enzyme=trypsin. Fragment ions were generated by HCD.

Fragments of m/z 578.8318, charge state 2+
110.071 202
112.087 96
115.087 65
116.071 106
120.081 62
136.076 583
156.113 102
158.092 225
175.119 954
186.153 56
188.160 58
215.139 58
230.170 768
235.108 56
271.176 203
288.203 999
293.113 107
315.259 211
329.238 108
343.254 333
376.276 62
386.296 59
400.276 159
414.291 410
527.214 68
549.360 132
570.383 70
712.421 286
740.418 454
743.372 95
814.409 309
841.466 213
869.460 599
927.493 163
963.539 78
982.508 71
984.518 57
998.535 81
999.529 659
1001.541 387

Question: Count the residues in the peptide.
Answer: Length: 7 residues.

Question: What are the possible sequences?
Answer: [TMT6plex]-LAYYEIR
Certainty: 0.95
Other candidates: -

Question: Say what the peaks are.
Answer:
112.087	immonium R-NH3
136.076	immonium Y
158.092	y1-NH3
175.119	y1
230.170	whole tag
235.108	AY internal
271.176	y2-NH3
288.203	y2
293.113	YE internal
315.259	a1
343.254	b1
386.296	a2
414.291	b2
527.214	AYYE internal
549.360	a3
712.421	a4
740.418	b4
743.372	y5
814.409	y6
841.466	a5
869.460	b5

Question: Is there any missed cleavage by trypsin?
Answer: None.

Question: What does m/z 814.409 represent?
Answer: Peak m/z 814.409 -> y6: the last 6 residues (AYYEIR), charge 1+.

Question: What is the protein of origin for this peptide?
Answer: Intermembrane lipid transfer protein VPS13C (VPS13C, Q709C8), residues 3382 to 3388.